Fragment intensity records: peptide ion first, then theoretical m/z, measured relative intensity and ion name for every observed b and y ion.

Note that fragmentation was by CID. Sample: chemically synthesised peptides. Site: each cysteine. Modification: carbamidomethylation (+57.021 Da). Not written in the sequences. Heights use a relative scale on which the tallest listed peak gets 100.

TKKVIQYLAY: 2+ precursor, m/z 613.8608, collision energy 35
- 182.081 ... 7 (y1)
- 230.150 ... 9 (b2)
- 253.118 ... 26 (y2)
- 358.245 ... 5 (b3)
- 366.202 ... 5 (y3)
- 431.263 ... 4 (b7^2)
- 457.313 ... 21 (b4)
- 487.805 ... 49 (b8^2)
- 499.289 ... 2 (y8^2)
- 523.324 ... 100 (b9^2)
- 529.266 ... 14 (y4)
- 563.337 ... 5 (y9^2)
- 570.397 ... 49 (b5)
- 657.324 ... 16 (y5)
- 698.456 ... 37 (b6)
- 770.408 ... 11 (y6)
- 861.519 ... 21 (b7)
- 869.477 ... 2 (y7)
- 974.603 ... 62 (b8)
- 997.572 ... 19 (y8)
- 1045.641 ... 16 (b9)

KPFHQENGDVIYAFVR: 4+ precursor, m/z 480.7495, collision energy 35
- 246.650 ... 2 (y4^2)
- 274.187 ... 3 (y2)
- 328.182 ... 38 (y5^2)
- 384.724 ... 5 (y6^2)
- 421.256 ... 21 (y3)
- 422.547 ... 11 (b11^3)
- 469.728 ... 3 (b8^2)
- 492.293 ... 20 (y4)
- 500.581 ... 20 (b13^3)
- 527.241 ... 4 (b9^2)
- 549.604 ... 3 (b14^3)
- 577.304 ... 94 (y10^2)
- 633.317 ... 100 (b11^2)
- 655.356 ... 40 (y5)
- 714.849 ... 19 (b12^2)
- 750.367 ... 3 (b13^2)

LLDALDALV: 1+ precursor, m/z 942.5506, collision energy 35
- 413.239 ... 2 (b4)
- 526.324 ... 4 (b5)
- 641.350 ... 6 (b6)
- 712.388 ... 53 (b7)
- 825.472 ... 100 (b8)

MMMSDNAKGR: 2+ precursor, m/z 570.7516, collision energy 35
- 175.119 ... 1 (y1)
- 232.140 ... 11 (y2)
- 263.088 ... 29 (b2)
- 273.161 ... 2 (y5^2)
- 330.675 ... 1 (y6^2)
- 360.235 ... 10 (y3)
- 374.191 ... 9 (y7^2)
- 394.129 ... 9 (b3)
- 431.272 ... 19 (y4)
- 439.711 ... 100 (y8^2)
- 481.161 ... 9 (b4)
- 505.231 ... 53 (y9^2)
- 545.315 ... 34 (y5)
- 596.188 ... 7 (b5)
- 660.342 ... 23 (y6)
- 710.231 ... 2 (b6)
- 747.374 ... 78 (y7)
- 781.268 ... 4 (b7)
- 878.415 ... 96 (y8)
- 909.363 ... 3 (b8)
- 966.384 ... 2 (b9)
- 1009.455 ... 11 (y9)

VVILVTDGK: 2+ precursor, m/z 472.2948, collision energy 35
- 199.144 ... 33 (b2)
- 204.134 ... 1 (y2)
- 312.228 ... 15 (b3)
- 319.161 ... 5 (y3)
- 373.226 ... 12 (y7^2)
- 420.209 ... 14 (y4)
- 425.312 ... 16 (b4)
- 519.277 ... 24 (y5)
- 524.381 ... 10 (b5)
- 625.428 ... 4 (b6)
- 632.361 ... 30 (y6)
- 740.455 ... 3 (b7)
- 745.445 ... 100 (y7)
- 844.514 ... 2 (y8)

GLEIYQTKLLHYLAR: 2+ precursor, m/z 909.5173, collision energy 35
- 300.155 ... 9 (b3)
- 359.240 ... 8 (y3)
- 413.239 ... 7 (b4)
- 507.316 ... 3 (y8^2)
- 522.303 ... 35 (y4)
- 523.798 ... 6 (b9^2)
- 557.840 ... 3 (y9^2)
- 576.303 ... 7 (b5)
- 621.870 ... 3 (y10^2)
- 648.869 ... 1 (b11^2)
- 659.362 ... 87 (y5)
- 703.401 ... 38 (y11^2)
- 704.361 ... 6 (b6)
- 730.401 ... 3 (b12^2)
- 759.943 ... 55 (y12^2)
- 772.446 ... 77 (y6)
- 786.943 ... 2 (b13^2)
- 805.409 ... 9 (b7)
- 822.461 ... 2 (b14^2)
- 824.464 ... 23 (y13^2)
- 881.007 ... 17 (y14^2)
- 885.531 ... 100 (y7)
- 933.504 ... 5 (b8)
- 1013.625 ... 54 (y8)
- 1046.588 ... 31 (b9)
- 1114.673 ... 79 (y9)
- 1159.672 ... 30 (b10)
- 1242.732 ... 51 (y10)
- 1296.731 ... 25 (b11)
- 1405.795 ... 43 (y11)
- 1459.794 ... 10 (b12)
- 1518.879 ... 4 (y12)
- 1572.878 ... 6 (b13)
- 1643.916 ... 10 (b14)
- 1647.922 ... 1 (y13)

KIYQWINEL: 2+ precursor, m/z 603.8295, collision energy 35
- 242.186 ... 16 (b2)
- 261.145 ... 20 (y2)
- 360.197 ... 10 (b5^2)
- 375.187 ... 53 (y3)
- 405.250 ... 14 (b3)
- 416.739 ... 9 (b6^2)
- 473.761 ... 54 (b7^2)
- 488.271 ... 39 (y4)
- 533.308 ... 36 (b4)
- 538.282 ... 100 (b8^2)
- 674.351 ... 27 (y5)
- 719.388 ... 21 (b5)
- 802.409 ... 6 (y6)
- 832.472 ... 66 (b6)
- 946.515 ... 34 (b7)
- 965.473 ... 11 (y7)
- 1075.557 ... 10 (b8)

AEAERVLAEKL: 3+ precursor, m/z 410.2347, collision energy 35
- 201.087 ... 13 (b2)
- 279.138 ... 2 (b5^2)
- 287.184 ... 2 (y5^2)
- 328.672 ... 2 (b6^2)
- 385.214 ... 6 (b7^2)
- 389.239 ... 1 (y3)
- 401.167 ... 4 (b4)
- 460.277 ... 7 (y4)
- 479.290 ... 5 (y8^2)
- 514.809 ... 100 (y9^2)
- 549.301 ... 1 (b10^2)
- 573.361 ... 2 (y5)
- 579.330 ... 6 (y10^2)
- 656.336 ... 1 (b6)

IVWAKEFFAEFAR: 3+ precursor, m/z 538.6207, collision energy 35
- 175.119 ... 1 (y1)
- 213.160 ... 11 (b2)
- 297.156 ... 2 (y5^2)
- 370.690 ... 2 (y6^2)
- 393.224 ... 8 (y3)
- 399.239 ... 2 (b3)
- 437.745 ... 1 (b7^2)
- 444.224 ... 1 (y7^2)
- 470.276 ... 2 (b4)
- 511.279 ... 6 (b8^2)
- 522.267 ... 9 (y4)
- 572.793 ... 6 (y9^2)
- 593.304 ... 8 (y5)
- 608.311 ... 10 (y10^2)
- 611.319 ... 5 (b10^2)
- 684.853 ... 4 (b11^2)
- 701.351 ... 100 (y11^2)
- 740.373 ... 1 (y6)
- 750.885 ... 4 (y12^2)
- 874.482 ... 2 (b7)
- 1021.551 ... 2 (b8)